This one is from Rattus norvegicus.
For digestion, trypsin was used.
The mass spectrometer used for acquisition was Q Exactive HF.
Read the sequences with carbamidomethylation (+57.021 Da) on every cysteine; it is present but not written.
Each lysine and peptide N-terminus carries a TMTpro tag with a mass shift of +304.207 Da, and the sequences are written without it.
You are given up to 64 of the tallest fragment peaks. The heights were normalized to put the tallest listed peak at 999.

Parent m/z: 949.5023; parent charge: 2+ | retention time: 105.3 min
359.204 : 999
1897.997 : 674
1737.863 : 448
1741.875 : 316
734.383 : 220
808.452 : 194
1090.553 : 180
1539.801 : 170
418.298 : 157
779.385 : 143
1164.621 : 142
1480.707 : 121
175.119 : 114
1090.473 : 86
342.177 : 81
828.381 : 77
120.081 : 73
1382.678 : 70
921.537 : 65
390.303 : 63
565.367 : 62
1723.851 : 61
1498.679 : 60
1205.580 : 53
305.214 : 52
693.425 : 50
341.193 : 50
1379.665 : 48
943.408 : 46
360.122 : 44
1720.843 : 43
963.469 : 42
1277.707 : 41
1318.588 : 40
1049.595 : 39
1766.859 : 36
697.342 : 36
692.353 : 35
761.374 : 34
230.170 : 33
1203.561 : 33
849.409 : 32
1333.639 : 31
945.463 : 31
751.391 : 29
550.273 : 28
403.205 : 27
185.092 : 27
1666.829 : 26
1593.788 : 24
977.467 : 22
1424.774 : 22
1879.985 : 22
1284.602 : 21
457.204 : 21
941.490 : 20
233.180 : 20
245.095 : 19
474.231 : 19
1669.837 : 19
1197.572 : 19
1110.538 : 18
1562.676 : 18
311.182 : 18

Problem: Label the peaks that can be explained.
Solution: 120.081 [imm. F]; 175.119 [y1]; 185.092 [int(PS)]; 305.214 [cleaved tag]; 341.193 [y3-H2O]; 342.177 [y3-NH3]; 359.204 [y3]; 390.303 [a1]; 418.298 [b1]; 457.204 [y4-NH3]; 474.231 [y4]; 565.367 [b2]; 693.425 [b3]; 734.383 [y6]; 808.452 [b4]; 849.409 [y7]; 921.537 [b5]; 977.467 [y8]; 1049.595 [b6]; 1090.553 [y9]; 1164.621 [b7]; 1205.580 [y10]; 1277.707 [b8]; 1333.639 [y11]; 1424.774 [b9]; 1480.707 [y12]; 1539.801 [b10]; 1897.997 [precursor]

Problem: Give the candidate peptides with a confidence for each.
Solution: LFQDLQDLFDPSR
Est. probability: 99%